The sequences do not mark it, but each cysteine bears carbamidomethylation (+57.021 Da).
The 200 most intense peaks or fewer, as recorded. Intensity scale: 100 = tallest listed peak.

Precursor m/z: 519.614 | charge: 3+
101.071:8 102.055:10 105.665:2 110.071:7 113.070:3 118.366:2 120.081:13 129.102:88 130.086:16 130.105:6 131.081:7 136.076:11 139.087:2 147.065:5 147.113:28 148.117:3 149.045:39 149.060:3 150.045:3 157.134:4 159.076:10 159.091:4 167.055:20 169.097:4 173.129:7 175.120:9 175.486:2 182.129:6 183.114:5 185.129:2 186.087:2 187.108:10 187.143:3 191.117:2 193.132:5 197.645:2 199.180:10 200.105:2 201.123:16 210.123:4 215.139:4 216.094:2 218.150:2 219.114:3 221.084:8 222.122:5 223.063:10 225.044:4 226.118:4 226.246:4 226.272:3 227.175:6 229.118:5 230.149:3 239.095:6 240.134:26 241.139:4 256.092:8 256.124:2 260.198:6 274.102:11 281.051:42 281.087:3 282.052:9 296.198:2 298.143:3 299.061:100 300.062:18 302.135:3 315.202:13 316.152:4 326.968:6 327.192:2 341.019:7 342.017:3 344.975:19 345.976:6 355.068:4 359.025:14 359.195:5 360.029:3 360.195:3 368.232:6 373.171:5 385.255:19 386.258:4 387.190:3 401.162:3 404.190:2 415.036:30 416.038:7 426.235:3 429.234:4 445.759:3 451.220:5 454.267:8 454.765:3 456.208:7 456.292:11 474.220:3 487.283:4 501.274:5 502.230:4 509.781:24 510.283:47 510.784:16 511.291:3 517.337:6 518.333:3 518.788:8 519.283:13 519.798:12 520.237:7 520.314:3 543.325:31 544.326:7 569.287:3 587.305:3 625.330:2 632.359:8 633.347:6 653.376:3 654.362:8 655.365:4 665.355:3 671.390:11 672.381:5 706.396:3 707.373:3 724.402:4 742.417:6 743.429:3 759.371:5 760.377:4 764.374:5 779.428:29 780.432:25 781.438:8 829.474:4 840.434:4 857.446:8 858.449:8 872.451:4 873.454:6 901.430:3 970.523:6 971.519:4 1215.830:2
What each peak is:
175.120  y1
385.255  y3
193.132  y3^2
456.292  y4
543.325  y5
671.390  y6
742.417  y7
857.446  y8
429.234  y8^2
970.523  y9
159.076  b2
274.102  b3
387.190  b4
474.220  b5
587.305  b6
368.232  y3-NH3
653.376  y6-H2O
654.362  y6-NH3
327.192  y6-H2O^2
724.402  y7-H2O
840.434  y8-NH3
256.092  b3-H2O
456.208  b5-H2O
569.287  b6-H2O
131.081  a2
359.195  a4
101.071  imm Q
386.258  y3 13C
544.326  y5 13C
655.365  y6-NH3 13C
858.449  y8 13C
971.519  y9 13C
Ranking:
* ASDISLLDAQSAPLR [confident, 99%]
PTMs: none
Intensity explained: 18%
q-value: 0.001
Source protein: Beta-lactoglobulin (LGB, P02754)
Protein's organism: Bos taurus
Stretches of unproven order: A1-S2, P13-L14

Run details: The digestion used trypsin. MS/MS acquired on Orbitrap Exploris 480.